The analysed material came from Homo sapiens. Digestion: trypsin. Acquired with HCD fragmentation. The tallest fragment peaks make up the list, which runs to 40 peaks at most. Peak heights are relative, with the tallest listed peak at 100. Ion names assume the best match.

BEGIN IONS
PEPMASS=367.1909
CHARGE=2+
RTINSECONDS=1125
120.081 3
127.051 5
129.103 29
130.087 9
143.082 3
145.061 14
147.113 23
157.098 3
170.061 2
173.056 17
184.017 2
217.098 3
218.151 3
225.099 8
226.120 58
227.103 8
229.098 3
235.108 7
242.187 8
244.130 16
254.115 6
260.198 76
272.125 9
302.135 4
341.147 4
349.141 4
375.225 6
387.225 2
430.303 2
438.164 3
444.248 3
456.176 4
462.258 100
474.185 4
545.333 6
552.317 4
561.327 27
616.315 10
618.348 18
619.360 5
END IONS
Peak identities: 147.11 -> y1 | 260.20 -> y2 | 375.23 -> y3 | 462.26 -> y4 | 561.33 -> y5 | 618.35 -> y6 | 173.06 -> b2 | 272.13 -> b3 | 474.19 -> b5 | 129.10 -> y1-H2O | 130.09 -> y1-NH3 | 242.19 -> y2-H2O | 444.25 -> y4-H2O | 254.12 -> b3-H2O | 341.15 -> b4-H2O | 456.18 -> b5-H2O | 145.06 -> a2 | 244.13 -> a3 | 157.10 -> int. GV | 302.14 -> int. VSD
Likeliest peptide: N[Deamidated]GVSDIK
Confidence in the match: 0.99
Not ruled out: none
Modifications: deamidation on N1
Molecular formula: C30H52N8O13
Theoretical neutral mass: 732.3654 Da
Mass error: +2.5 ppm
Share of listed intensity explained: 73%
Bond coverage: 6 of 6
Organism: Homo sapiens
Order not fixed by the main ion series: none